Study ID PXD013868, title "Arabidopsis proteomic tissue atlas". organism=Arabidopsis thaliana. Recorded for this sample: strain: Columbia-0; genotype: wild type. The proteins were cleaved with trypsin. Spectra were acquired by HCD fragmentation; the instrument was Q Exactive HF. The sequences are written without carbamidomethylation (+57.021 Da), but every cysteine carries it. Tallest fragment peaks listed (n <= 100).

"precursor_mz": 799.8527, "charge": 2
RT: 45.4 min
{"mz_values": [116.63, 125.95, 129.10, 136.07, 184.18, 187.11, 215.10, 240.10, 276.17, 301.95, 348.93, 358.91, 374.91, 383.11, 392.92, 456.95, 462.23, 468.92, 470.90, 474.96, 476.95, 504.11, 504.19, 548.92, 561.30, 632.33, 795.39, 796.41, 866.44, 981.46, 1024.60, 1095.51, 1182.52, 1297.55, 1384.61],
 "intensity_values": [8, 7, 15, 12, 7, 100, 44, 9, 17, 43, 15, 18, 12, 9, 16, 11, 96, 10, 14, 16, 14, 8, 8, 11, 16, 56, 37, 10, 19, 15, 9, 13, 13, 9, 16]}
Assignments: y2 at 276.17; y4 at 462.23; y5 at 561.30; y6 at 632.33; y7 at 795.39; y8 at 866.44; y9 at 981.46; y10 at 1095.51; y11 at 1182.52; y12 at 1297.55; y13 at 1384.61; b2 at 215.10; b5 at 504.19; a2 at 187.11; immonium Y at 136.07
Top hit: DVSDSNDAYAVGETR [very strong, 99%]
Chemical formula: C64H99N19O29 | Calculated mass: 1597.6856 Da | Mass error: +3.3 ppm | Intensity explained: 64% | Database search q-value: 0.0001 | Neutral mass: 1597.691 Da | Residues the ladder does not order: D1-V2, G12-E13, T14-R15